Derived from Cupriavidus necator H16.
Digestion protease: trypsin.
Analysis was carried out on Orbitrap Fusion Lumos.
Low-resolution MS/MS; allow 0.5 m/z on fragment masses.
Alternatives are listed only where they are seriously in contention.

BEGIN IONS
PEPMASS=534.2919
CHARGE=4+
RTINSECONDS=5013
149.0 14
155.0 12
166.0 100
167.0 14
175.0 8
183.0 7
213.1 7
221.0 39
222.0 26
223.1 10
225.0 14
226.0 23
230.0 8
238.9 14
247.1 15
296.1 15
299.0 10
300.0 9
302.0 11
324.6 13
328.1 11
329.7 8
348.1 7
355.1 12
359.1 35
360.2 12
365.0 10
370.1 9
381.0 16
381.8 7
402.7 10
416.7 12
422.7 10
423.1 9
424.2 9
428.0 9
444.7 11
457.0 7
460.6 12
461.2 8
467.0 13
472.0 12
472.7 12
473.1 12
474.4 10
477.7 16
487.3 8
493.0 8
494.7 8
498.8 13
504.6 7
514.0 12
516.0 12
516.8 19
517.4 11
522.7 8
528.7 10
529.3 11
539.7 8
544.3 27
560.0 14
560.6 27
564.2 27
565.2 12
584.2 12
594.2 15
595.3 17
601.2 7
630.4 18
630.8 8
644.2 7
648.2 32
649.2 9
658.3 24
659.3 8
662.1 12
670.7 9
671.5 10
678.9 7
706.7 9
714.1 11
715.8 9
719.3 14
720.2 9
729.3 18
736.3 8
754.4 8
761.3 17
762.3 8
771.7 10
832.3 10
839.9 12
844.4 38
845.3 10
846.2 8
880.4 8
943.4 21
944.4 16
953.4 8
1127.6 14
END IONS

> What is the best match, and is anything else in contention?
VM(+15.99)PLHISNVALVDANGKPSR [99%]

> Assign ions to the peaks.
y1: 175.0
b2: 247.1
y6^2: 329.7
y3: 359.1
y3 13C: 360.2
y4: 487.3
y10^2: 528.7
b10^2: 539.7
y5: 544.3
y11^2: 564.2
b5: 594.2
y6: 658.3
y6 13C: 659.3
y7: 729.3
y16^2: 839.9
y8: 844.4
y8 13C: 845.3
y9: 943.4
y9 13C: 944.4
y11: 1127.6

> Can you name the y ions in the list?
y1, y3, y4, y5, y6, y7, y8, y9, y10, y11 and y16.

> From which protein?
Large ribosomal subunit protein uL24 (rplX, Q0K630), residues 60 to 79.